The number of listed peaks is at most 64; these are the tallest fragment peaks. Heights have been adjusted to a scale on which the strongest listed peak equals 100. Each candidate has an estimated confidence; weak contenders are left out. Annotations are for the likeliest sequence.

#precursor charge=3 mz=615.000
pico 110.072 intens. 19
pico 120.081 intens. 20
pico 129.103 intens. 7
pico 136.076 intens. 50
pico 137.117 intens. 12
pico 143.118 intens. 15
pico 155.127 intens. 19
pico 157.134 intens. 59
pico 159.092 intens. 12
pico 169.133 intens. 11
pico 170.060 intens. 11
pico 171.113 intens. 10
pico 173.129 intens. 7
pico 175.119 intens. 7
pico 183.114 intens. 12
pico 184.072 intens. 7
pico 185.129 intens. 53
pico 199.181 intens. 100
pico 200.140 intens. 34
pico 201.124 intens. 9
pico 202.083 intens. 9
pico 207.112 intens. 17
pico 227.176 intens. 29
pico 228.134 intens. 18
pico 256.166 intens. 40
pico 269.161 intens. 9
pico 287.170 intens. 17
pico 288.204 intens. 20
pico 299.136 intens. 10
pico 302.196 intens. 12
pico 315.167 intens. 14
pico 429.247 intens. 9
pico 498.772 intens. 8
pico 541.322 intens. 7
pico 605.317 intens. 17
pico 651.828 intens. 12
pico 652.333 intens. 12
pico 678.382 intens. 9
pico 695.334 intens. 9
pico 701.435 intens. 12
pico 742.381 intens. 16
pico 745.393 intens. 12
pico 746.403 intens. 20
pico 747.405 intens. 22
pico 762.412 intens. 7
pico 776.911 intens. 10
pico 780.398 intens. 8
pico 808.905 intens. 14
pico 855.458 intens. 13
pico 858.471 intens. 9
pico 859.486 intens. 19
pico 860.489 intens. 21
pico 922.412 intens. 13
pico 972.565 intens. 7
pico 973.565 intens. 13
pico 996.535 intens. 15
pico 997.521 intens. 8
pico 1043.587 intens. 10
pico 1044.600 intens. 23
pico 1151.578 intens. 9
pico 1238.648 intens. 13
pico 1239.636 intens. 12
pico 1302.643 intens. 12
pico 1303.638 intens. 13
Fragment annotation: immonium H = 110.072; immonium F = 120.081; y1-18 = 137.117; y1 = 155.127; int(GSG-18) = 184.072; a2 = 199.181; int(GSG) = 202.083; b2 = 227.176; y2 = 302.196; int(LGSG) = 315.167; b6 = 541.322; y5 = 605.317; y12^2+ = 651.828; y12^2+ iso1 = 652.333; y6-64 = 678.382; y6 = 742.381; b16-18^2+ = 762.412; y16-64^2+ = 776.911; y15^2+ = 780.398; y16^2+ = 808.905; y7 = 855.458; b13 = 1238.648; y12 = 1302.643; y12 iso1 = 1303.638
Interpretation: ILGSGISSSSVLHGM[Oxidation]VFK[Label:13C(6)15N(2)], probability 90%
PTMs: oxidation on M15 and a heavy SILAC label on K18
Elemental formula: C75[13C]6H135N19[15N]2O25S
Share of listed intensity explained: 37%
Protein: T-complex protein 1 subunit theta (CCT8, P50990)
Taxon: Homo sapiens
Neutral mass: 1841.978 Da

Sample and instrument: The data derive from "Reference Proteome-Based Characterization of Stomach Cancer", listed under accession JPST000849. This sample is of Homo sapiens origin. Experimental condition: strain: SNU-1; material: cells; health: stomach cancer; fraction: fraction 7. Protease used: trypsin. The mass spectrometer used was Q Exactive, with HCD as the fragmentation method.